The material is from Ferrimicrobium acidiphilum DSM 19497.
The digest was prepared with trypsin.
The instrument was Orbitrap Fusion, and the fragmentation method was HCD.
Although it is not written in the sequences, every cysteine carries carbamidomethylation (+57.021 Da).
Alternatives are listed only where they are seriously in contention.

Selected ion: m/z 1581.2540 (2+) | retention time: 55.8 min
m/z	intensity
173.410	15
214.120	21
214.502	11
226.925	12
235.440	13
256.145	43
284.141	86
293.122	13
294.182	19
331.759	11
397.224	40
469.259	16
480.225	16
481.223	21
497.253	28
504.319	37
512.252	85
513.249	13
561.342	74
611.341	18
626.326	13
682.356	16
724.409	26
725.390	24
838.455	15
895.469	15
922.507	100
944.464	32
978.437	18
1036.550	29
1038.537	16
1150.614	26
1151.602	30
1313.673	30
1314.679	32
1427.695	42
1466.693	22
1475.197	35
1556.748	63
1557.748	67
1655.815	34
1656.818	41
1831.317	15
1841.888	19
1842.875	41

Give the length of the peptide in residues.
The peptide is 26 residues long.

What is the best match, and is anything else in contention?
VNPWIDLGFDYWVENYNNPTYGPLFK (confidence 0.99)

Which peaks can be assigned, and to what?
m/z 214.120: b2
m/z 256.145: int. PW-CO
m/z 284.141: int. PW
m/z 294.182: y2
m/z 397.224: int. PWI
m/z 469.259: a4
m/z 480.225: b4-NH3
m/z 497.253: b4
m/z 504.319: y4
m/z 512.252: int. PWID
m/z 561.342: y5
m/z 682.356: int. PWIDLG
m/z 724.409: y6
m/z 838.455: b7
m/z 895.469: b8
m/z 922.507: y8
m/z 1036.550: y9
m/z 1427.695: y12
m/z 1556.748: y13
m/z 1557.748: y13 isotope
m/z 1655.815: y14
m/z 1656.818: y14 isotope
m/z 1841.888: y15

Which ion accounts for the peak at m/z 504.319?
m/z 504.319 = y4; the last 4 residues (PLFK), charge 1+.

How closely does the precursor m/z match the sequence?
Referenced to the computed m/z of 1581.2558, the error is -1.1 ppm.